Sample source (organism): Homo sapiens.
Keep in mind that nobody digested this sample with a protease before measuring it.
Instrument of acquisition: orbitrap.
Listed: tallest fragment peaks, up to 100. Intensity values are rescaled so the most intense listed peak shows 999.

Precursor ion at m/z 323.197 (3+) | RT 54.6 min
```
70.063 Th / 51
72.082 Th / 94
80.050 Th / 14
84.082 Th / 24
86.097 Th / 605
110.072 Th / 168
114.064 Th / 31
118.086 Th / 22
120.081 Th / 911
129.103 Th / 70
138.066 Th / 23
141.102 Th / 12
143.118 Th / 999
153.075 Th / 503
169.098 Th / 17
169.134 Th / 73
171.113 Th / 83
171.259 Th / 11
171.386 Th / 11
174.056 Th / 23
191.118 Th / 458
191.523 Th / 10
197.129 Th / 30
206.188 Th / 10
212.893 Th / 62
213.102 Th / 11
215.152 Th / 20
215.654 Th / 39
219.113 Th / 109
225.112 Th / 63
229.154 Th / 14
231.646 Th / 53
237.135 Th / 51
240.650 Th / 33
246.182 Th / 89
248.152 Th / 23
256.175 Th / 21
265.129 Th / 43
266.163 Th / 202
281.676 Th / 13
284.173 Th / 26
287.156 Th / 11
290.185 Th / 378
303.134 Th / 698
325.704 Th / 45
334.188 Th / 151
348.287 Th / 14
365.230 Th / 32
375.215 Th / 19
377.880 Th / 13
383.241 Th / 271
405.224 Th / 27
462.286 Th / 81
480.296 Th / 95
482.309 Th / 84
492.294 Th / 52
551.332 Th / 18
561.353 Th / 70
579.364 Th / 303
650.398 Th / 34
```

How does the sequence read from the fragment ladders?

Given a precursor m/z of 323.197 and a charge of 3+, the neutral mass equals 966.569 Da.

We read the y series from the C-terminus, starting from water plus a proton (19.018):
y1 118.086: +99.068 = V
y2 246.182: +128.096 = K
y3 383.241: +137.059 = H
y4 482.309: +99.068 = V
y5 579.364: +97.055 = P
y6 650.398: +71.034 = A
How far from the last y ion to MH+? 317.18 = residues left unassigned

Partial sequence: <317.18>APVHKV.

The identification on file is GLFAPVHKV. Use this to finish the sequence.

The gap of 317.18 is GLF, calculated 317.174.
Peptide mass: 966.565 Da (calculated).

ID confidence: almost certain
Fragment annotation: 72.082 imm. V, 84.082 imm. K-NH3, 86.097 imm. L/I, 110.072 imm. H, 118.086 y1, 120.081 imm. F, 141.102 internal AP-CO, 143.118 a2, 169.098 internal AP, 169.134 internal PV-CO, 171.113 b2, 191.118 internal FA-CO, 197.129 internal PV, 219.113 internal FA, 229.154 y2-NH3, 237.135 internal VH, 246.182 y2, 266.163 internal HK, 290.185 y5++, 325.704 y6++, 334.188 internal PVH, 365.230 y3-H2O, 383.241 y3, 405.224 internal APVH, 462.286 internal PVHK, 482.309 y4, 579.364 y5, 650.398 y6